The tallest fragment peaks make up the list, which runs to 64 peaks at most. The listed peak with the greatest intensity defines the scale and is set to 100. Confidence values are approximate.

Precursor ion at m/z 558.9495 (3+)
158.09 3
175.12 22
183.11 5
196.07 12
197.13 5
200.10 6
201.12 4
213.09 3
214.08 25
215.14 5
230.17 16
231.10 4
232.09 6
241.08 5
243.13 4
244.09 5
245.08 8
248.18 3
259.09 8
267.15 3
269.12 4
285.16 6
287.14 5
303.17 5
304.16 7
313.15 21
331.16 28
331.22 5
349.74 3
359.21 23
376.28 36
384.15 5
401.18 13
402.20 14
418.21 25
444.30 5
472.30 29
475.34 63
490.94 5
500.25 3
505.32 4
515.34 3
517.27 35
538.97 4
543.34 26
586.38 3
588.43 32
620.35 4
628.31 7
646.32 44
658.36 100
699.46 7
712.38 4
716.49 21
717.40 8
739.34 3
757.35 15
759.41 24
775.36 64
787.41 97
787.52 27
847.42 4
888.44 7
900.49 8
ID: (+229.16)-ELADEIEEVNER
Match confidence: 0.99
Formula: C67[13C]4H116N17[15N]O28
Calculated monoisotopic mass: 1673.8311 Da
Intensity explained: 62%
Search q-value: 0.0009
Protein's organism: Drosophila melanogaster
Peak assignments:
158.09 3 y1-17
175.12 22 y1
183.11 5 n/a
196.07 12 n/a
197.13 5 n/a
200.10 6 n/a
201.12 4 n/a
213.09 3 n/a
214.08 25 n/a
215.14 5 int EI-28
230.17 16 intact tag
231.10 4 int EE-28
232.09 6 n/a
241.08 5 int EE-18
243.13 4 int EI
244.09 5 int NE
245.08 8 int DE
248.18 3 n/a
259.09 8 int EE
267.15 3 n/a
269.12 4 n/a
285.16 6 n/a
287.14 5 y2-17
303.17 5 n/a
304.16 7 y2
313.15 21 n/a
331.16 28 n/a
331.22 5 a1
349.74 3 n/a
359.21 23 b1
376.28 36 n/a
384.15 5 n/a
401.18 13 y3-17
402.20 14 n/a
418.21 25 y3
444.30 5 a2
472.30 29 b2
475.34 63 n/a
490.94 5 n/a
500.25 3 y4-17
505.32 4 n/a
515.34 3 a3
517.27 35 y4
538.97 4 n/a
543.34 26 b3
586.38 3 n/a
588.43 32 n/a
620.35 4 n/a
628.31 7 y5-18
646.32 44 y5
658.36 100 b4
699.46 7 n/a
712.38 4 n/a
716.49 21 n/a
717.40 8 n/a
739.34 3 n/a
757.35 15 y6-18
759.41 24 a5
775.36 64 y6
787.41 97 b5
787.52 27 n/a
847.42 4 n/a
888.44 7 y7
900.49 8 b6

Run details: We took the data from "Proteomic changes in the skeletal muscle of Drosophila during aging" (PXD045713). The sample was sourced from Drosophila melanogaster. Proteins were proteolysed with trypsin. The instrument was Orbitrap Fusion, and the fragmentation method was HCD.